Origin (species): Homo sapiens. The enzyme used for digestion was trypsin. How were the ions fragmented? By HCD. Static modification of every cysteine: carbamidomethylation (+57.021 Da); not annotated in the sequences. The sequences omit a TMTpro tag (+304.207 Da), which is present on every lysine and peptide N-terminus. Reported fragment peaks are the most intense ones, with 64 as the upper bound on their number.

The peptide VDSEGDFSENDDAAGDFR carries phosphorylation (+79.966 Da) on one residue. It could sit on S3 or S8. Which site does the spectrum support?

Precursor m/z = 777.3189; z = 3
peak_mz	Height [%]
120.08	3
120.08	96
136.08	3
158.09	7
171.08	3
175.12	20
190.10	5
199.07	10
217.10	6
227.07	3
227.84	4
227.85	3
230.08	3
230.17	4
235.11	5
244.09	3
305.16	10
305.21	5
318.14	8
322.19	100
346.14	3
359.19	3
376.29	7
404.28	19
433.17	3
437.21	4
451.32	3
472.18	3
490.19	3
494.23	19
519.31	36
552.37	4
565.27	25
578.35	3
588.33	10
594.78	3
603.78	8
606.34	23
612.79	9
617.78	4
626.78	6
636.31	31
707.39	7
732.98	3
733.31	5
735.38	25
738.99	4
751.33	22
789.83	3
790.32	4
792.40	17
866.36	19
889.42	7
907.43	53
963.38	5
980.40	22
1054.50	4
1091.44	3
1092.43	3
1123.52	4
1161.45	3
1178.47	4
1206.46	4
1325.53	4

VDSEGDFS[Phospho]ENDDAAGDFR, with S8 as the site. It is S8, and not S3, that fits b3 at 606.34, b4 at 735.38 and b6 at 907.43.

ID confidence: 0.99
Peak identities: 175.12: y1; 322.19: y2; 437.21: y3; 494.23: y4; 565.27: y5; 636.31: y6; 751.33: y7; 866.36: y8; 980.40: y9; 404.28: b1; 519.31: b2; 606.34: b3; 735.38: b4; 792.40: b5; 907.43: b6; 1054.50: b7; 158.09: y1-NH3; 305.16: y2-NH3; 963.38: y9-NH3; 1091.44: y10-H2O; 1178.47: y11-H3PO4; 1325.53: y12-H3PO4; 588.33: b3-H2O; 889.42: b6-H2O; 1123.52: b8-H3PO4; 376.29: a1; 578.35: a3; 707.39: a4; 230.08: int. ND; 244.09: int. EN; 120.08: imm. F; 305.21: whole tag; 1092.43: y10-H2O isotope